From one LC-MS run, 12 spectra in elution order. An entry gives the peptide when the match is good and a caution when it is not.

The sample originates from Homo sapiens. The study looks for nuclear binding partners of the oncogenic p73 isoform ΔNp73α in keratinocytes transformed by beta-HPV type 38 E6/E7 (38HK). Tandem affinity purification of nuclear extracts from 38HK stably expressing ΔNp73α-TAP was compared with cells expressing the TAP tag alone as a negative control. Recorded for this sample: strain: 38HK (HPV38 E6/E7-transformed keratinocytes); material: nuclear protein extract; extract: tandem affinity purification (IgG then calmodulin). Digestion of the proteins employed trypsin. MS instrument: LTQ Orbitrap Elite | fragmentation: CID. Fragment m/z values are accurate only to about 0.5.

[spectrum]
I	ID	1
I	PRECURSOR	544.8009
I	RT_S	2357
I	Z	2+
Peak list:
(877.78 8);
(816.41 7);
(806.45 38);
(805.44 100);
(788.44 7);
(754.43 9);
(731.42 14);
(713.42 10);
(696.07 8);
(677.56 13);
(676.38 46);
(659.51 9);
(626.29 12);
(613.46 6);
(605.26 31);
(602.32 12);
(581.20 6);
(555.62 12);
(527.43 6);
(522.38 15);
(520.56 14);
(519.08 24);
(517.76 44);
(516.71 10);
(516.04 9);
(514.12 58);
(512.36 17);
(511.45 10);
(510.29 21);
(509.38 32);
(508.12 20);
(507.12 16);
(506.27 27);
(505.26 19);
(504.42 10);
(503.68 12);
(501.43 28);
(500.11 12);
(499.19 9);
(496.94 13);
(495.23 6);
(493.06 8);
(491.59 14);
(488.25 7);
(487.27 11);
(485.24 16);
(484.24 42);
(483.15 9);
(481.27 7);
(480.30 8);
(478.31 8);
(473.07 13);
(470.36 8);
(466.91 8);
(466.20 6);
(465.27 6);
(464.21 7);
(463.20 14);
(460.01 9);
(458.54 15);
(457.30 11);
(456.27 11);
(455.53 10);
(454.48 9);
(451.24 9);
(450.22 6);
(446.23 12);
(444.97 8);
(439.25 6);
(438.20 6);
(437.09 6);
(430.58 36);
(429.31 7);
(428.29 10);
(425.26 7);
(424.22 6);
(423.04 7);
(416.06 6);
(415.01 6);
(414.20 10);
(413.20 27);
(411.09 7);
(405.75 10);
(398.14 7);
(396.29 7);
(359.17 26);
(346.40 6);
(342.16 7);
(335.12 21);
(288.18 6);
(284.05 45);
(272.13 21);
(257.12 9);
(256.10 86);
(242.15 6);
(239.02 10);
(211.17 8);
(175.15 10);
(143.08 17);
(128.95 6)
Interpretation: (cam)-LLEAAAQSTK
Probability correct: 60%
Could also be: anything else (40%)
Identified fragments: 143.08 [a1+] | 256.10 [a2+] | 284.05 [b2+] | 335.12 [y3+] | 413.20 [b3+] | 414.20 [b3+ M+1] | 446.23 [y4-NH3+] | 456.27 [a4+] | 463.20 [y4+] | 466.20 [b4-H2O+] | 484.24 [b4+] | 485.24 [b4+ M+1] | 605.26 [y6+] | 626.29 [b6+] | 676.38 [y7+] | 677.56 [y7+ M+1] | 754.43 [b7+] | 788.44 [y8-NH3+] | 805.44 [y8+] | 806.45 [y8+ M+1]

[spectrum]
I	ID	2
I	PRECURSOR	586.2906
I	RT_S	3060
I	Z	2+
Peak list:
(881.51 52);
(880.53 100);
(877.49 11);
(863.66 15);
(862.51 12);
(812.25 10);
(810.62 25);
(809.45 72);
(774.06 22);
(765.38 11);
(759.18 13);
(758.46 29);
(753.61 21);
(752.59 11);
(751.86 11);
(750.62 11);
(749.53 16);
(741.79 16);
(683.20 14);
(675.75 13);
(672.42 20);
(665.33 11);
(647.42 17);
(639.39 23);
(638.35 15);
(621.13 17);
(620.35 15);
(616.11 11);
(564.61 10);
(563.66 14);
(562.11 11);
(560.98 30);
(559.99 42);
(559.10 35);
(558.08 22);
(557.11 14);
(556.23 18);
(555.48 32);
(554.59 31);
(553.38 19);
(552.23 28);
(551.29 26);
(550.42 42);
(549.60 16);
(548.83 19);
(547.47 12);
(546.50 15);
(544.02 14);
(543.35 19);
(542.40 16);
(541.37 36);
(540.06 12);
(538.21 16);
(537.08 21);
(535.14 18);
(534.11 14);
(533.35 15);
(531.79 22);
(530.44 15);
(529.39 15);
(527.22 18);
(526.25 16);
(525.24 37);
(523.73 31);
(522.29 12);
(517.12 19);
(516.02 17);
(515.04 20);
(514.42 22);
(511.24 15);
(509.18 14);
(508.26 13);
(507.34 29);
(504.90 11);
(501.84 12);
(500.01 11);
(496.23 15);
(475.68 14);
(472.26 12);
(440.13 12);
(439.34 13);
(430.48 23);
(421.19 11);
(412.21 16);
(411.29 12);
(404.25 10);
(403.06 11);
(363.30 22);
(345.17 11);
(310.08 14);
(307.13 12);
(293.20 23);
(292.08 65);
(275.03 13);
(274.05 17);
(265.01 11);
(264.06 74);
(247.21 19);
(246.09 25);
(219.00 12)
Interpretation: (cam)-SFAGNLNTYK
Probability correct: 60%
Could also be: anything else (40%)
Identified fragments: 264.06 [a2+] | 274.05 [b2-H2O+] | 292.08 [b2+] | 310.08 [y2+] | 345.17 [b3-H2O+] | 363.30 [b3+] | 411.29 [y3+] | 525.24 [y4+] | 526.25 [y4+ M+1] | 638.35 [y5+] | 647.42 [b6+] | 809.45 [y7+] | 810.62 [y7+ M+1] | 862.51 [b8+ or y8-H2O+] | 880.53 [y8+] | 881.51 [y8+ M+1]

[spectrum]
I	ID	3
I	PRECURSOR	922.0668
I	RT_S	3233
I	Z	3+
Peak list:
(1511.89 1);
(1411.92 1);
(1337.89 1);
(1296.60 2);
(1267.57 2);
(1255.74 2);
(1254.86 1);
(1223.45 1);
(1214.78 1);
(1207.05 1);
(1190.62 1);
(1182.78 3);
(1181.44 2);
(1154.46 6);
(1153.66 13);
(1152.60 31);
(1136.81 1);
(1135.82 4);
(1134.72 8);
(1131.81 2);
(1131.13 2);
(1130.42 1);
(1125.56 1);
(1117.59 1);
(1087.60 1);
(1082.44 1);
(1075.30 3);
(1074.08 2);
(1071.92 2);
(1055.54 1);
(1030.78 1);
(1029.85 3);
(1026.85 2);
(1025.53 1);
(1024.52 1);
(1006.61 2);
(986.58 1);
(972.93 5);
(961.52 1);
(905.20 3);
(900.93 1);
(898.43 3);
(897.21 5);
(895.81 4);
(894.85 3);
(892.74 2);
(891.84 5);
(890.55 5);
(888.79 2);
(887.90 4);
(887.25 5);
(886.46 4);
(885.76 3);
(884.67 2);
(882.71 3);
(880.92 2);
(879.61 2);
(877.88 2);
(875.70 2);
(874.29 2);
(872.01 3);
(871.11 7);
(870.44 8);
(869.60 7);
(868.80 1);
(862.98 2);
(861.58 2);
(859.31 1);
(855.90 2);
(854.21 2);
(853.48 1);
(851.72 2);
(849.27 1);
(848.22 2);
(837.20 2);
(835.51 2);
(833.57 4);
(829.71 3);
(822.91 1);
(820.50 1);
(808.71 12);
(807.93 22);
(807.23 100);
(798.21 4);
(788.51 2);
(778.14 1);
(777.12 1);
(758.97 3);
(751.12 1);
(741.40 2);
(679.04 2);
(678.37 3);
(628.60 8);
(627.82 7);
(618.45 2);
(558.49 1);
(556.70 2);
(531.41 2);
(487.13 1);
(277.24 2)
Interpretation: (cam)-SSSSVTTSETQPC(cam)TPSSSDYSDLQR
Probability correct: 35%
Could also be: anything else (65%)
Identified fragments: 627.82 [y11++] | 678.37 [y12++] | 807.23 [y14++] | 871.11 [y15++] | 1152.60 [b11+] | 1153.66 [b11+ M+1]

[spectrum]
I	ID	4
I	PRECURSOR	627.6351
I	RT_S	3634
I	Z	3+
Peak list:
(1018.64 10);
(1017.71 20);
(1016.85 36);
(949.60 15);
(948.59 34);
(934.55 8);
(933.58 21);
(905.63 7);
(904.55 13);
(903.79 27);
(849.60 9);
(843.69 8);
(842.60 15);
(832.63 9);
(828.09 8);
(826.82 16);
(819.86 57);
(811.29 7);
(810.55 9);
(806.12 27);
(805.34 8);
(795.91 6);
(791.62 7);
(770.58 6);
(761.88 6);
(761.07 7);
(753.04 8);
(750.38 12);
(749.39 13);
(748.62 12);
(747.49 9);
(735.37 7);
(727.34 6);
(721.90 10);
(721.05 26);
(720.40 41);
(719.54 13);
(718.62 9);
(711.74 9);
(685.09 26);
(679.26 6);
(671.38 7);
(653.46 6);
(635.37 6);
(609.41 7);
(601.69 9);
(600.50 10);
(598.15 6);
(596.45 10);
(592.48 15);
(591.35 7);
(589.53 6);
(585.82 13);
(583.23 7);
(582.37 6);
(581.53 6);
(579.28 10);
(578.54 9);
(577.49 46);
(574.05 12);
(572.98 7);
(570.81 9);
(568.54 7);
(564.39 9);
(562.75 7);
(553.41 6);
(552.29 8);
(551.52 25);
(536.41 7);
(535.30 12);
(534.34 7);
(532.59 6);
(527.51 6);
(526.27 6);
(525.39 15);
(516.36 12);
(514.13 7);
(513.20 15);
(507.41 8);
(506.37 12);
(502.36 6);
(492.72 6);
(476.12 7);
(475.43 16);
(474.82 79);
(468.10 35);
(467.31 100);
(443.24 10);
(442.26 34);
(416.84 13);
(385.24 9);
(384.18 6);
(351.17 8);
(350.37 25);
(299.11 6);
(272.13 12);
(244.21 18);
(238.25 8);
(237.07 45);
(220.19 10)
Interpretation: GQDHC(cam)GIESE(cam)VVAGIPR
Probability correct: 30%
Could also be: (cam)-GQDHC(cam)GIESEVVAGIPR (30%); GQDHC(cam)GIE(cam)SEVVAGIPR (10%); anything else (30%)
Identified fragments, assuming the first: 272.13 [y2+] | 385.24 [y3+] | 442.26 [y4+] | 443.24 [y4+ M+1] | 513.20 [y5+] | 514.13 [y5+ M+1] | 585.82 [b10++] | 598.15 [b5+] | 635.37 [b11++] | 685.09 [b12++] | 720.40 [b13++] | 805.34 [b15++]

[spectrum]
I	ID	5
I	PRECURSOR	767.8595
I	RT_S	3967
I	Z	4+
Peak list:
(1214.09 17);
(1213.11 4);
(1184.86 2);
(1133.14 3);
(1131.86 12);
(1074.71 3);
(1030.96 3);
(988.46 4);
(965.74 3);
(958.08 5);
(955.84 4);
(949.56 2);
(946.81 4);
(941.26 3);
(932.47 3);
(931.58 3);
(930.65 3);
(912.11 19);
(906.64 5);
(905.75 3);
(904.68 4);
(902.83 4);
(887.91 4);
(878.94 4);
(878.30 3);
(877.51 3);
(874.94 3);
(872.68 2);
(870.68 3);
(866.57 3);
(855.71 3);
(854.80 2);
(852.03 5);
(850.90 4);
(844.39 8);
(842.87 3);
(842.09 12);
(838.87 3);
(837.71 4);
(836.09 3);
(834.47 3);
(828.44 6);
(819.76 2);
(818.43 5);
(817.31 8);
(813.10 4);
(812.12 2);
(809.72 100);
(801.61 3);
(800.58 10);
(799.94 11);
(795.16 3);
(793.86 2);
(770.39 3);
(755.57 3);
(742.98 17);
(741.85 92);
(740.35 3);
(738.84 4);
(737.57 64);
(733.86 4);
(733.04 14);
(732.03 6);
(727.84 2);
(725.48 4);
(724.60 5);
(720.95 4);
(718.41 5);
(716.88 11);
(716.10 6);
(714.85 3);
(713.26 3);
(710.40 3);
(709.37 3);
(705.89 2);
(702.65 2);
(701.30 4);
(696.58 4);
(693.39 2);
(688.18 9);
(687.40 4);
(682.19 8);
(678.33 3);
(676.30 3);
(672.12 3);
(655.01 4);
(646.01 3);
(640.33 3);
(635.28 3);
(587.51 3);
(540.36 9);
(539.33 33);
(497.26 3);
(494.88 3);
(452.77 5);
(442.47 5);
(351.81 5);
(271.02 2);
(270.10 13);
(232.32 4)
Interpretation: SGDAAIVDM(ox)VPGKPM(cam)C(cam)VESFSDYPPLGR
Probability correct: 10%
Could also be: SGDAAIVDM(ox)VPGKPMC(cam)VE(cam)SFSDYPPLGR (10%); SGDAAIVDM(ox)VPGK(cam)PMC(cam)VESFSDYPPLGR (5%); SGDAAIVDMVPGKPM(ox)C(cam)VE(cam)SFSDYPPLGR (5%); anything else (70%)
Identified fragments, assuming the first: 270.10 [y5++] | 539.33 [y5+] | 540.36 [y5+ M+1] | 800.58 [y7-NH3+] | 801.61 [y7-NH3+ M+1] | 817.31 [y7+] | 818.43 [y7+ M+1]

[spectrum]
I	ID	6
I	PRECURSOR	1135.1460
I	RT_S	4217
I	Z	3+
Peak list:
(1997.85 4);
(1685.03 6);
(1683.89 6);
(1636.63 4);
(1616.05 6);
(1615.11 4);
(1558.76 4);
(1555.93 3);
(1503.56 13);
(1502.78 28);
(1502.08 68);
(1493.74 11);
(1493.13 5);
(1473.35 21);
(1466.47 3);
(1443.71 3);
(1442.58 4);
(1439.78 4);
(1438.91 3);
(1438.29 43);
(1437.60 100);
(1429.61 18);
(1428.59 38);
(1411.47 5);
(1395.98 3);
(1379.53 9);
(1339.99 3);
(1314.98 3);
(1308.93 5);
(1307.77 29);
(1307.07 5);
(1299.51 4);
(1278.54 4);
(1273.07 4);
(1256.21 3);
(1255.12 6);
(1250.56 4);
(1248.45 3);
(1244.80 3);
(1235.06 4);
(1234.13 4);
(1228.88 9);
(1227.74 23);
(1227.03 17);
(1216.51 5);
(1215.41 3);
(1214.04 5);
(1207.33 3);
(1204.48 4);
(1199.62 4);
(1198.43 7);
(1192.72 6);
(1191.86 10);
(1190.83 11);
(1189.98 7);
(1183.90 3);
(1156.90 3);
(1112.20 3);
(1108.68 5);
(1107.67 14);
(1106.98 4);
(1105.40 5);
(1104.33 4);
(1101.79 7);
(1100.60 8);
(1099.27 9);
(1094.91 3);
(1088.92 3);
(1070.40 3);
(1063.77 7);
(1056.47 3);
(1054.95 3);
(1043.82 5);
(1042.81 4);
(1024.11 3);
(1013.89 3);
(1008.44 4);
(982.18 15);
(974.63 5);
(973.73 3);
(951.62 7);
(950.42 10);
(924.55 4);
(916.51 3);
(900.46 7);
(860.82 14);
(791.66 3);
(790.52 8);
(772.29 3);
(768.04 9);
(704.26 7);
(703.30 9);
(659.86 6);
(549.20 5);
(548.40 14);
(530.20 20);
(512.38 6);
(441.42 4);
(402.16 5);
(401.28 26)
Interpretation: LDTEAPYC(cam)GPSSYNQGQ(deam)ESGAGC(cam)GPGDVFPER
Probability correct: 65%
Could also be: LDTEAPYC(cam)GPSSYN(deam)QGQESGAGC(cam)GPGDVFPER (20%); LDTEAPYC(cam)GPSSYNQ(deam)GQESGAGC(cam)GPGDVFPER (10%)
Species: Homo sapiens
Identified fragments, assuming the first: 401.28 [y3+] | 402.16 [y3+ M+1] | 512.38 [b5-H2O+] | 530.20 [b5+] | 548.40 [y4+] | 549.20 [y4+ M+1] | 703.30 [y14++] | 768.04 [y15++] | 790.52 [b7+] | 791.66 [b7+ M+1] | 860.82 [y17++] | 916.51 [y8+] | 950.42 [b8+] | 982.18 [y19++] | 1190.83 [y11+ or y23-NH3++] | 1227.74 [y24++] | 1278.54 [b12+] | 1307.77 [y25++] | 1379.53 [b27++] | 1428.59 [b28++] | 1437.60 [y27++] | 1473.35 [y28++] | 1502.08 [b29++] | 1683.89 [b15+] | 1685.03 [b15+ M+1]

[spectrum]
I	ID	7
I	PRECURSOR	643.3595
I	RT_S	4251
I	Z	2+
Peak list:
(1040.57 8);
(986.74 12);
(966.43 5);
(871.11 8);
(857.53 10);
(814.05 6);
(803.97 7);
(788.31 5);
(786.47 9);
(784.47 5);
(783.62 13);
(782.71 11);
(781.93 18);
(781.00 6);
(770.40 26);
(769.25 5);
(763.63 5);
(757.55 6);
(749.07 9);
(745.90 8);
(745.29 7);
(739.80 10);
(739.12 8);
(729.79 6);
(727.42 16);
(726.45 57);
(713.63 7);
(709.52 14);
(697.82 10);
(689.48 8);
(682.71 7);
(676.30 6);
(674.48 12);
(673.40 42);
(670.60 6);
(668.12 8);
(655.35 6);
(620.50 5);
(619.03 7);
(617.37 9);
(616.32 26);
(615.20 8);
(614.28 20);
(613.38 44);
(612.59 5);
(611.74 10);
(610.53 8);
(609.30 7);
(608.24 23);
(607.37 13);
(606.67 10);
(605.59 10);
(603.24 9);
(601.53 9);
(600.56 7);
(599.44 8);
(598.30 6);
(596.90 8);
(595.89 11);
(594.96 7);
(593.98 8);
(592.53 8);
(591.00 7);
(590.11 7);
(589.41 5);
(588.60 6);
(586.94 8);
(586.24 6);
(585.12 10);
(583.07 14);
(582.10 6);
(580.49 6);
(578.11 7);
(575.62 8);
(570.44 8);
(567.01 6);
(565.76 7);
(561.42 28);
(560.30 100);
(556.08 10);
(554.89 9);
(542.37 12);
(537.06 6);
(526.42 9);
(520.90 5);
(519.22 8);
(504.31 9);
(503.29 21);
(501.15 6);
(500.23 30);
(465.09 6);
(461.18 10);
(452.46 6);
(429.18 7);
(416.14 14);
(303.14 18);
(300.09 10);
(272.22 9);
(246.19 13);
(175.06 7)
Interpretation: (cam)-LEEAILGSIGAR
Probability correct: 70%
Could also be: LE(cam)EAILGSIGAR (5%); anything else (25%)
Identified fragments, assuming the first: 175.06 [y1+] | 246.19 [y2+] | 272.22 [a2+] | 300.09 [b2+] | 303.14 [y3+] | 416.14 [y4+] | 429.18 [b3+] | 500.23 [b4+] | 501.15 [b4+ M+1] | 503.29 [y5+] | 504.31 [y5+ M+1] | 560.30 [y6+] | 561.42 [y6+ M+1] | 613.38 [b5+] | 614.28 [b5+ M+1] | 655.35 [y7-H2O+] | 673.40 [y7+] | 674.48 [y7+ M+1] | 726.45 [b6+] | 727.42 [b6+ M+1] | 786.47 [y8+] | 857.53 [y9+] | 1040.57 [b10+]

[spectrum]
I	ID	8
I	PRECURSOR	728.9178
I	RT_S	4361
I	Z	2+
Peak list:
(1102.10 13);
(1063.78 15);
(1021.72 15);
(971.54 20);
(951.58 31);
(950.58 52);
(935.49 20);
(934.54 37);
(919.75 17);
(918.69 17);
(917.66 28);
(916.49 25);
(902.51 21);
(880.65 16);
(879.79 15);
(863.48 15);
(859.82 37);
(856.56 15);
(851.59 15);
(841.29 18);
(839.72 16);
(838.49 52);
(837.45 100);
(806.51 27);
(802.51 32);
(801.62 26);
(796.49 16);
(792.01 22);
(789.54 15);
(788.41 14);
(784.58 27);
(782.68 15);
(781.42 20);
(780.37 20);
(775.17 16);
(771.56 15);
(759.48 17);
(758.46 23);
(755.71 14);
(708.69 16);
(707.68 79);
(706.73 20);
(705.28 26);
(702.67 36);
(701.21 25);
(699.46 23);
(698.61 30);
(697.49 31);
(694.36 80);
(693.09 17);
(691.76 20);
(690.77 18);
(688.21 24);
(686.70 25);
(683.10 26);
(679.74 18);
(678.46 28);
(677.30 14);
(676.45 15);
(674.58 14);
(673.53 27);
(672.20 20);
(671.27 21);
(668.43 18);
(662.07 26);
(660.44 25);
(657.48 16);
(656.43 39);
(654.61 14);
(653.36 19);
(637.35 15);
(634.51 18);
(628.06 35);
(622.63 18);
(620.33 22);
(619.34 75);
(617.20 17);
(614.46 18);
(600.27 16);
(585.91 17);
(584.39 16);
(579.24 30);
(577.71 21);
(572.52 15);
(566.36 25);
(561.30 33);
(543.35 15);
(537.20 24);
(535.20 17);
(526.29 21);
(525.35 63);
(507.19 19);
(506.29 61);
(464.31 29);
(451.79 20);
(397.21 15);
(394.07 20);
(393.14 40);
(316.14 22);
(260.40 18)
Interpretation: unidentified

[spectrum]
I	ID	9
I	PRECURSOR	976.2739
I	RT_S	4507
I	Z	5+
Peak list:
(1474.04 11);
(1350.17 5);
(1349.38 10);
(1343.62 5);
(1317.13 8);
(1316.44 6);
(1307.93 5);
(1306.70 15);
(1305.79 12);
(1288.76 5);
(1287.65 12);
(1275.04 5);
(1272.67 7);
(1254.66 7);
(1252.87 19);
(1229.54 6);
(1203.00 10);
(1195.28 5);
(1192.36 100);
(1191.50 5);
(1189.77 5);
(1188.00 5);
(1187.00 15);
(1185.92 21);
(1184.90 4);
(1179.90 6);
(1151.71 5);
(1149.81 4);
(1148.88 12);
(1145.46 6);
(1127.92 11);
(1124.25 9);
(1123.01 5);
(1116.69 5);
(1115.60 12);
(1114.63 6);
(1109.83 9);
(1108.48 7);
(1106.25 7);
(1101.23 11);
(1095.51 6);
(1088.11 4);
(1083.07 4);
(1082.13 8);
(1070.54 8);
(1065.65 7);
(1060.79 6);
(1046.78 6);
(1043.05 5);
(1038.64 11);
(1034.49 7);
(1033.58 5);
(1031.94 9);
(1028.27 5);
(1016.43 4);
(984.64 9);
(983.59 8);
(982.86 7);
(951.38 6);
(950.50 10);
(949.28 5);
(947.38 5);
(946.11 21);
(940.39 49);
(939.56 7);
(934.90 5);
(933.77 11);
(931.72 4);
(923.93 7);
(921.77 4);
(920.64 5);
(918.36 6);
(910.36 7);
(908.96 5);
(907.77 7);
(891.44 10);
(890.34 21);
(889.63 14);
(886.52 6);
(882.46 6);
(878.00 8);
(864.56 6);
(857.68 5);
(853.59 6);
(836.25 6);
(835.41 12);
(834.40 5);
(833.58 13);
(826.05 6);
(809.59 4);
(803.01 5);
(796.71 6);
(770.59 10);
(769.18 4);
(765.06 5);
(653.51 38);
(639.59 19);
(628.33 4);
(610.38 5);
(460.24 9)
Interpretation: GNLEEENHHLLSQIQLLSQQNQMLLEQNMENKEQYHEEQK isolated at M+3
Probability correct: 30%
Could also be: anything else (70%)
Identified fragments: 833.58 [y6+] | 834.40 [y6+ M+1] | 933.77 [b24+++] | 940.39 [y22+++]

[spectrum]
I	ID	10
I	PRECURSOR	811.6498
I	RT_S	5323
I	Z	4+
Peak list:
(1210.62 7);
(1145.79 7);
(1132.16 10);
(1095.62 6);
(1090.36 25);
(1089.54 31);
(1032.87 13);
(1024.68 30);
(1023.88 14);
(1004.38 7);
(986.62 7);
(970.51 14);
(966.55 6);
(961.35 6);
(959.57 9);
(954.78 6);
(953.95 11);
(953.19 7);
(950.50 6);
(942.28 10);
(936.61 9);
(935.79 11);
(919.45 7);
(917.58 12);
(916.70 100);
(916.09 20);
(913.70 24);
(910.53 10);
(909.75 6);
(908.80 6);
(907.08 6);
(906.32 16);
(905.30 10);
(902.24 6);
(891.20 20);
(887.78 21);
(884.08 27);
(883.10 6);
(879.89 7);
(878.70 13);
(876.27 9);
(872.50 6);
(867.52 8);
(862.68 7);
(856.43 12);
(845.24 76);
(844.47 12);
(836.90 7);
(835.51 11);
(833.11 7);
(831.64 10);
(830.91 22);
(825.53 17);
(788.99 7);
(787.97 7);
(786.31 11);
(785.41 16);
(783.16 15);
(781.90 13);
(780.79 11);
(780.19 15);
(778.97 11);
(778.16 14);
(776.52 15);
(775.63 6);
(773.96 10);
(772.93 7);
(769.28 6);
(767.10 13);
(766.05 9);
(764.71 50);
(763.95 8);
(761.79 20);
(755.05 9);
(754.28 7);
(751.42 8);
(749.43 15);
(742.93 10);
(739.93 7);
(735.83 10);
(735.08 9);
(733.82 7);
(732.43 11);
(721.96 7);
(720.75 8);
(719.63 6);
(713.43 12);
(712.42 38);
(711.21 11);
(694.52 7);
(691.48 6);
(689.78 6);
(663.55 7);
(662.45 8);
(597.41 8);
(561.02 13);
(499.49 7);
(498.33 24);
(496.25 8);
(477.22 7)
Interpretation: unidentified

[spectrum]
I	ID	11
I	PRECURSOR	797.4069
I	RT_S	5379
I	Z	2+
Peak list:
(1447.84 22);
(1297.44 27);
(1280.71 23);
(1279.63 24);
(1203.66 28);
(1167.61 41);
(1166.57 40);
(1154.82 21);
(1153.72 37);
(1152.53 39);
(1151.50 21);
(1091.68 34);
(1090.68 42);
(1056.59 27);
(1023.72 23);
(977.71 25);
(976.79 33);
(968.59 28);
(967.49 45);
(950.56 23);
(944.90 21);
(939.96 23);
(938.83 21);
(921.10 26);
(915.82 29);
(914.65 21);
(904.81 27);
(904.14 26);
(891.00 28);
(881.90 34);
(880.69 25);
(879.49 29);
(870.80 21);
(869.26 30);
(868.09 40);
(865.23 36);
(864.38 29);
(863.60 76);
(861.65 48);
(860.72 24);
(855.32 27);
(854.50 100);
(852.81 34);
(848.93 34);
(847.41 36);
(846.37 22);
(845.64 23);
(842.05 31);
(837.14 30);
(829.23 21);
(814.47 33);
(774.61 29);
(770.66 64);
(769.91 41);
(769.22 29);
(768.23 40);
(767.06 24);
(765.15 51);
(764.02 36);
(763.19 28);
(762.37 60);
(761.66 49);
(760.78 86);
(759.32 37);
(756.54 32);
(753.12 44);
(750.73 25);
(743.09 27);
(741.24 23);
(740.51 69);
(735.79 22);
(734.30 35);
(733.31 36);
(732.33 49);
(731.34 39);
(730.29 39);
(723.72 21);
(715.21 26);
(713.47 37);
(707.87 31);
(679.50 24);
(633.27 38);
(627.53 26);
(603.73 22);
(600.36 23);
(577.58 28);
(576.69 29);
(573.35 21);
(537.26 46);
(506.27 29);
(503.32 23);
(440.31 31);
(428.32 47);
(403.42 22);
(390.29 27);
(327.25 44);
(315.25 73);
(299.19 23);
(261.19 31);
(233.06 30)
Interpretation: (cam)-WAIAQLNYADMLK
Probability correct: 40%
Could also be: anything else (60%)
Identified fragments: 315.25 [b2+] | 428.32 [b3+] | 506.27 [y4+] | 627.53 [b5+] | 740.51 [y6+ or b6+] | 854.50 [y7+] | 855.32 [y7+ M+1] | 950.56 [y8-NH3+] | 967.49 [y8+] | 968.59 [y8+ M+1] | 1166.57 [y10+] | 1203.66 [b10+] | 1279.63 [y11+] | 1280.71 [y11+ M+1] | 1447.84 [b12+]

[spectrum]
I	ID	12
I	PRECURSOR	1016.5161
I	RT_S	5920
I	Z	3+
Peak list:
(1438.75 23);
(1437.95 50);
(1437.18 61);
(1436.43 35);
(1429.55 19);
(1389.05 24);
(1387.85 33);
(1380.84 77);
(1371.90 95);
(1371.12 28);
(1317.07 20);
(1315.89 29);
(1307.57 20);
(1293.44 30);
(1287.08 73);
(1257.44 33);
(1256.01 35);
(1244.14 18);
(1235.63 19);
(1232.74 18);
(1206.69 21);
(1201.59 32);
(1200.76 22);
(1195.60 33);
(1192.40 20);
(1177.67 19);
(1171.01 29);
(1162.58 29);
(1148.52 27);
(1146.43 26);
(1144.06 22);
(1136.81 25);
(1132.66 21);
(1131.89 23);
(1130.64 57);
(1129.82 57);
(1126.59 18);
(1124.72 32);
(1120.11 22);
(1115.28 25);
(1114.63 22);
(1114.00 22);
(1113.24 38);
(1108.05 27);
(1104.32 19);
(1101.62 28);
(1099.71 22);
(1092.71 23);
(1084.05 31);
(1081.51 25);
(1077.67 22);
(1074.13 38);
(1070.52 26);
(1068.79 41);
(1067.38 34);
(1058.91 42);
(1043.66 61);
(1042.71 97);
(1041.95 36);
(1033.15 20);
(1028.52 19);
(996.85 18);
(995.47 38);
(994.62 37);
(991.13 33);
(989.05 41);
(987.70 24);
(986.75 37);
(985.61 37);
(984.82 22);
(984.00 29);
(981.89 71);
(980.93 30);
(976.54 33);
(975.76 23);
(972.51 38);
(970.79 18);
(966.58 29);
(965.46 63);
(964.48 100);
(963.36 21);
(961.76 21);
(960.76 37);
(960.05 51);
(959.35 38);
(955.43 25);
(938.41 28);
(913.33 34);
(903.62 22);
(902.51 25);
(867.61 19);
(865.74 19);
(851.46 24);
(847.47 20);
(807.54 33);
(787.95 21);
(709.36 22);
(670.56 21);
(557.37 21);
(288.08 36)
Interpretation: AFADAM(ox)EVIPSTLAENAGLN(deam)PISTVTELR
Probability correct: 20%
Could also be: AFADAM(ox)EVIPSTLAEN(deam)AGLNPISTVTELR (5%); anything else (75%)
Identified fragments, assuming the first: 288.08 [y2+] | 851.46 [b8+] | 959.35 [b19++] | 964.48 [b9+] | 965.46 [b9+ M+1] | 1042.71 [y20++] | 1113.24 [b22-H2O++] | 1148.52 [b11+] | 1287.08 [y24++] | 1371.90 [y13+] | 1380.84 [b27++] | 1437.18 [b28++]